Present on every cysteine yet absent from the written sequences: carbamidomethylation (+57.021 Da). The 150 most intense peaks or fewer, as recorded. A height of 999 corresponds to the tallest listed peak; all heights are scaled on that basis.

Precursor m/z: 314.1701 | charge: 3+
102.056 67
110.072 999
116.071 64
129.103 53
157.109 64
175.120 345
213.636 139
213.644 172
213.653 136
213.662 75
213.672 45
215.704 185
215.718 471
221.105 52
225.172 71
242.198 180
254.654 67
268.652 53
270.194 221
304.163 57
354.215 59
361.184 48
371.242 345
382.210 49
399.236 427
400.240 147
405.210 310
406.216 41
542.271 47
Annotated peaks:
102.056	immonium E
110.072	immonium H
157.109	y1-H2O
175.120	y1
242.198	a2
268.652	b4²⁺
270.194	b2
304.163	y2
371.242	a3
382.210	b3-NH3
399.236	b3
400.240	b3+i
405.210	y3
406.216	y3+i
542.271	y4
Sequence: RLEHTER, probability 0.99
Modifications: none
Molecular formula: C38H65N15O13
Calculated mass: 939.4886 Da
Error: -0.2 ppm
Explained intensity: 67%
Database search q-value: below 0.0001
Measured neutral mass: 939.488 Da

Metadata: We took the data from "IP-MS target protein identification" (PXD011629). Protein digestion was performed with trypsin. Peptides were fragmented with HCD.